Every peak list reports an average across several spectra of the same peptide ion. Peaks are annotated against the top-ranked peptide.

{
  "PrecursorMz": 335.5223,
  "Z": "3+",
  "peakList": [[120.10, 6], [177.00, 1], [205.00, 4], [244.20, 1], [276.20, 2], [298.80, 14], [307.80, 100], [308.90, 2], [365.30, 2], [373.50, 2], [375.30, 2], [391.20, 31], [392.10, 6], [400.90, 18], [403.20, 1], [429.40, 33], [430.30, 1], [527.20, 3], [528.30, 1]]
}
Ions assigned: 307.80 = y5 2+, 365.30 = y6 2+, 400.90 = y7 2+, 429.40 = y8 2+, 205.00 = b2, 276.20 = b3, 391.20 = b4, 298.80 = y5-H2O 2+, 392.10 = b4 13C
Candidate: FGADPTLKR, very high
PTMs: none
Explained intensity: 91%
From protein: D-alanyl-D-alanine carboxypeptidase DacB (dacB, P24228)
Residues: 105-113
Residues the ladder does not order: P5-R9

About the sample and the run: Biological source: Escherichia coli. Acquired with CID fragmentation. Fragment masses are of low resolution, good to about 0.5 m/z.